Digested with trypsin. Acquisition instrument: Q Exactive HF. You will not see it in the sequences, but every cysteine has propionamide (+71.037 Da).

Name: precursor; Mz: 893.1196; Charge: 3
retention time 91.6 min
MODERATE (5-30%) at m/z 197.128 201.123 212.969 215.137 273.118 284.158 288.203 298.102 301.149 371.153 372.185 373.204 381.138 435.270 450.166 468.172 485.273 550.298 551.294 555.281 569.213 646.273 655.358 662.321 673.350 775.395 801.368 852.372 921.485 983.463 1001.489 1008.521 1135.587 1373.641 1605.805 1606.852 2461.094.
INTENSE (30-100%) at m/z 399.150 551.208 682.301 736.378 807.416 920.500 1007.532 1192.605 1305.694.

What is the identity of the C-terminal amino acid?
R, that is, arginine.

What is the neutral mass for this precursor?
(m/z − 1.00728) × 3 = 2676.337 Da.

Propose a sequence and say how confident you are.
(pyro)-QDATSTITSIASNVIGQSLAWDFIR
Posterior probability: 99%

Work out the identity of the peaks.
288.203 y2+
435.270 y3+
550.298 y4+
736.378 y5+
807.416 y6+
920.500 y7+
1007.532 y8+
1135.587 y9+
1192.605 y10+
1305.694 y11+
298.102 b3+
399.150 b4+
801.368 b8+
1001.489 b10+
381.138 b4-H2O+
468.172 b5-H2O+
569.213 b6-H2O+
682.301 b7-H2O+
983.463 b10-H2O+
371.153 a4+
197.128 internal TI-H2O
201.123 internal SI
215.137 internal TI
273.118 internal ASN
301.149 internal SNV
372.185 internal ASNV